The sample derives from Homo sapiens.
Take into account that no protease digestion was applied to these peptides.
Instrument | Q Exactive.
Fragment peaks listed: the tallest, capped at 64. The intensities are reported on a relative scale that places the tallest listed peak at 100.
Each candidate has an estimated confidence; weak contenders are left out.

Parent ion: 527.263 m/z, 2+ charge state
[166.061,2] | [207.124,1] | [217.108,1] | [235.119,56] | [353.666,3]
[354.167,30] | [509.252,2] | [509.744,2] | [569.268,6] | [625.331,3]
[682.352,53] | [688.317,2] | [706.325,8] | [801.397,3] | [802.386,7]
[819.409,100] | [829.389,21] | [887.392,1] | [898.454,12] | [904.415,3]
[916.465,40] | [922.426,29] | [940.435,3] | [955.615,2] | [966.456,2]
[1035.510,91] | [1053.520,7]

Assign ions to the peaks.
a2+ at 207.124 | b2-H2O+ at 217.108 | b2+ at 235.119 | b3-H2O+ at 354.167 | y5+ at 625.331 | y6+ at 682.352 | y7-H2O+ at 801.397 | y7-NH3+ at 802.386 | y7+ at 819.409 | y8-H2O+ at 898.454 | b8-H2O+ at 904.415 | y8+ at 916.465 | b8+ at 922.426 | prec+ at 1053.520

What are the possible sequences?
1. HPHGSYSRL: secure, 99%

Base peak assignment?
m/z 819.409 = y7+; the last 7 residues (HGSYSRL), charge 1+.

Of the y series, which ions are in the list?
y5, y6, y7 and y8.

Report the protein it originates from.
Proteasome subunit beta type-10 (PSMB10, P40306), residues 153 to 161.

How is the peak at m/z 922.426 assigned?
That peak, m/z 922.426, is b8+: the first 8 residues (HPHGSYSR), charge 1+.